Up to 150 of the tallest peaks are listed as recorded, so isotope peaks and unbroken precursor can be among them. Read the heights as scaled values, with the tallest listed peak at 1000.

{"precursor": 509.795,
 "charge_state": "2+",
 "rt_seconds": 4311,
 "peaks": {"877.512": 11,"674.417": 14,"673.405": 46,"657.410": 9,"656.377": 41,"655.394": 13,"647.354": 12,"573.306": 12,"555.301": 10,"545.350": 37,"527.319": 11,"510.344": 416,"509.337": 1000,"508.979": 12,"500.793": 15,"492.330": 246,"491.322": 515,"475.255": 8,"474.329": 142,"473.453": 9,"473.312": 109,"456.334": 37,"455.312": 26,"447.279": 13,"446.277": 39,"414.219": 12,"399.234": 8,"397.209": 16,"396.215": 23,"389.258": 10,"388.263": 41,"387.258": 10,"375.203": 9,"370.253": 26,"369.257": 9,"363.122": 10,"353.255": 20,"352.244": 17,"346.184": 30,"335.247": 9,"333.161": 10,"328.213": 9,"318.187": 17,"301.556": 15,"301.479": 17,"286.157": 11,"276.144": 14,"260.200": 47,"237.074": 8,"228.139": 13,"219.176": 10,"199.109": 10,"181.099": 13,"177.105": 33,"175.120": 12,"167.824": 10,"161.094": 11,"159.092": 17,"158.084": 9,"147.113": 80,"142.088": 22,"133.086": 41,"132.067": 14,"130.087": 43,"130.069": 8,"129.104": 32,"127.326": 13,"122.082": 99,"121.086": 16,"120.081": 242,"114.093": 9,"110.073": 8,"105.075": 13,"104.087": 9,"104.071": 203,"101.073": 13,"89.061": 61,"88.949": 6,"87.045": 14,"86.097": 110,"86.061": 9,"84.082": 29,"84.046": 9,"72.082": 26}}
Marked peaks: 120.081 imm F | 86.097 imm L/I | 147.113 y1+ | 260.200 y2+ | 673.405 y5+ | 130.087 y1-NH3+ | 656.377 y5-NH3+ | 446.277 y3+ | 545.350 y4+ | 129.104 y1-H2O+ | 346.184 b3+ | 84.082 imm K-NH3 | 72.082 imm V | 142.088 b1+ | 318.187 a3+ | 159.092 imm W | 121.086 imm F isotope | 500.793 parent-H2O++ | 181.099 b2-H2O+ | 447.279 y3+ isotope | 101.073 imm Q | 414.219 int(QVW) | 573.306 b5+ | 877.512 y7+ | 555.301 b5-H2O+ | 199.109 b2+ | 375.203 int(FQV) | 84.046 imm Q-NH3 | 114.093 a1+
Candidate: [Formyl]-LGFQVWLK (90%)
PTMs: formylation on the N-terminus; Intensity explained: 23%; Protein: Transgelin (TAGLN, Q01995); Order not shown by the fragments: none

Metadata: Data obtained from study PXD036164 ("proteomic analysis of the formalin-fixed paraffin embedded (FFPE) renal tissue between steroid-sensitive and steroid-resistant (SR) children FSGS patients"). This one is from Homo sapiens. Experimental condition: material: kidney biopsy, formalin-fixed paraffin-embedded; clinical group: focal segmental glomerulosclerosis (children). Enzyme used for proteolysis: trypsin. The instrument in this experiment was Q Exactive HF; ions were fragmented by HCD.